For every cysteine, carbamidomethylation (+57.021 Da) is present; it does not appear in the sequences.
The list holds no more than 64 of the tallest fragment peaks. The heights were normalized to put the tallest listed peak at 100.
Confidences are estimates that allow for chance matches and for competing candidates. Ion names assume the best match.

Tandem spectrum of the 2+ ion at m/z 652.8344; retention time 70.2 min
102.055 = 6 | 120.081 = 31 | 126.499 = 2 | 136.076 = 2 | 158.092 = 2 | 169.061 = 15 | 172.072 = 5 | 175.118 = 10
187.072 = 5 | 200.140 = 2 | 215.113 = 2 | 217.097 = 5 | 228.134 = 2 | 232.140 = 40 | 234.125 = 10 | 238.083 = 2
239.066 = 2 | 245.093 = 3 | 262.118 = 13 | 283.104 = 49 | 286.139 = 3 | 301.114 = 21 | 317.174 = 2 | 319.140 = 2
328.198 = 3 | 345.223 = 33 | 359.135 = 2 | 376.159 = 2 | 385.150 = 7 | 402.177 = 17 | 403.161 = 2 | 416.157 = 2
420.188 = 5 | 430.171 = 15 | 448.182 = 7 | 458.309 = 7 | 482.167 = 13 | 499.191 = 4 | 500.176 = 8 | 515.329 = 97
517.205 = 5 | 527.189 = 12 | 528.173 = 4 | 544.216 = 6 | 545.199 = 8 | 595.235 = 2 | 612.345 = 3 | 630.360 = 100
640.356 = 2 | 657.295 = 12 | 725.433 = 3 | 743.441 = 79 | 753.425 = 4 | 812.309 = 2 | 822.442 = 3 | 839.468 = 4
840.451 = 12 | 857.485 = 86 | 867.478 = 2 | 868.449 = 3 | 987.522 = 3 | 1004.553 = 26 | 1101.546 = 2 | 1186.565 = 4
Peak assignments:
| m/z | ion |
|---|---|
| 175.118 | y1 |
| 232.140 | y2 |
| 345.223 | y3 |
| 458.309 | y4 |
| 515.329 | y5 |
| 630.360 | y6 |
| 743.441 | y7 |
| 857.485 | y8 |
| 1004.553 | y9 |
| 187.072 | b2 |
| 301.114 | b3 |
| 448.182 | b4 |
| 158.092 | y1-NH3 |
| 215.113 | y2-NH3 |
| 328.198 | y3-NH3 |
| 612.345 | y6-H2O |
| 725.433 | y7-H2O |
| 839.468 | y8-H2O |
| 840.451 | y8-NH3 |
| 987.522 | y9-NH3 |
| 169.061 | b2-H2O |
| 283.104 | b3-H2O |
| 430.171 | b4-H2O |
| 544.216 | b5-H2O |
| 545.199 | b5-NH3 |
| 657.295 | b6-H2O |
| 102.055 | a1 |
| 420.188 | a4 |
| 172.072 | internal GN |
| 200.140 | internal NL-CO |
| 228.134 | internal NL |
| 234.125 | internal NF-CO |
| 262.118 | internal NF |
| 286.139 | internal LDG |
| 319.140 | internal GNF |
| 376.159 | internal NFN |
| 120.081 | imm. F |
Potential peptides:
- EGNFNLDGLLGR [0.99]
Chemical formula: C56H89N17O19
Theoretical neutral mass: 1303.6521 Da
Precursor error: +1.7 ppm
Share of listed intensity explained: 86%
Backbone bonds with an ion: 10 of 11
Measured neutral mass: 1303.654 Da
Residues whose order the peaks leave open: E1-G2

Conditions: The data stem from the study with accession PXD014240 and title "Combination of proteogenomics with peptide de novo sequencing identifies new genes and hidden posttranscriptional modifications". Organism: Sordaria macrospora. Sample conditions: strain: R19027 (wild type); genotype: wild type; genome: PRJNA391581; material: mycelium; time: 7 days; medium: BMM liquid medium; method: trypsin digestion, pH 8. Digestion: trypsin.